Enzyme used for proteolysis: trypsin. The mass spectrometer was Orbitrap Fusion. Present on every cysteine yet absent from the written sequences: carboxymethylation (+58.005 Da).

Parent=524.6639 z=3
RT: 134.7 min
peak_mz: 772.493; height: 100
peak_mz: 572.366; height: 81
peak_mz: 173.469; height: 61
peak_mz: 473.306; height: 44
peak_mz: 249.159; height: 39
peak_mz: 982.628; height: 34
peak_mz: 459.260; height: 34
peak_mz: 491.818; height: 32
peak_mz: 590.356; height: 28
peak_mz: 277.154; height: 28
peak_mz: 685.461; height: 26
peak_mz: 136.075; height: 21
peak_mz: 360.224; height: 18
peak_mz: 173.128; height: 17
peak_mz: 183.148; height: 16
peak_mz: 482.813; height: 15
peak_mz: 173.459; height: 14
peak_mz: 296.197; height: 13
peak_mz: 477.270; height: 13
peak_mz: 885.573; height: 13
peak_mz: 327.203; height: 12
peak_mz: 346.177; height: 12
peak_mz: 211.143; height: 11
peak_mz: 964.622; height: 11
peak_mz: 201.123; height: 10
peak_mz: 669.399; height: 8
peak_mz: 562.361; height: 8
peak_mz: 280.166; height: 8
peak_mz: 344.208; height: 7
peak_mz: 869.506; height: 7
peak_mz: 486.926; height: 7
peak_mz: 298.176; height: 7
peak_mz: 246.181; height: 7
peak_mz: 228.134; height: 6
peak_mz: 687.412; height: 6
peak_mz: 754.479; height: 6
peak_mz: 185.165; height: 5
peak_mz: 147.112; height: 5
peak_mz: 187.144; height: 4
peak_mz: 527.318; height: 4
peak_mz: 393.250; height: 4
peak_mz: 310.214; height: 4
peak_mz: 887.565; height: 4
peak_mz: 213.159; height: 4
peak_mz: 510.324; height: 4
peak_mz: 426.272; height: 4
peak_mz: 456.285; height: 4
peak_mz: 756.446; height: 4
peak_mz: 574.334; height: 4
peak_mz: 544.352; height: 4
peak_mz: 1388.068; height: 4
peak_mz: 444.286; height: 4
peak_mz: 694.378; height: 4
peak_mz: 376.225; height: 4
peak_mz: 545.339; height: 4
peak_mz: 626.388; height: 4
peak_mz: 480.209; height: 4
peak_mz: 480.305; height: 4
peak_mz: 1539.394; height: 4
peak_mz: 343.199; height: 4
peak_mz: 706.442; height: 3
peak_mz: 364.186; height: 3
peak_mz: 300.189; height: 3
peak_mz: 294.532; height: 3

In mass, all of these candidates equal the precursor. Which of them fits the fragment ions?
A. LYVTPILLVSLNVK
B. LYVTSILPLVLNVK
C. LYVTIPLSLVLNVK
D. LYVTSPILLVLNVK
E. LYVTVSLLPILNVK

C

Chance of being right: 0.99
Fragment matches: imm Y = 136.075 | y1 = 147.112 | internal-VT-CO = 173.128 | internal-IP-CO = 183.148 | internal-LV-CO = 185.165 | internal-VT = 201.123 | internal-IP = 211.143 | internal-LV = 213.159 | internal-LN = 228.134 | y2 = 246.181 | a2 = 249.159 | b2 = 277.154 | internal-PLS-H2O = 280.166 | internal-PLS = 298.176 | internal-VLN = 327.203 | y3-NH3 = 343.199 | internal-YVT-H2O = 346.177 | y3 = 360.224 | internal-YVT = 364.186 | b3 = 376.225 | internal-VLNV = 426.272 | y4-NH3 = 456.285 | b4-H2O = 459.260 | y4 = 473.306 | b4 = 477.270 | y9-H2O++ = 482.813 | y9++ = 491.818 | a5 = 562.361 | b5 = 590.356 | b6-H2O = 669.399 | y6 = 685.461 | b6 = 687.412 | y7-H2O = 754.479 | y7 = 772.493 | b8-H2O = 869.506 | y8 = 885.573 | y9-H2O = 964.622 | y9 = 982.628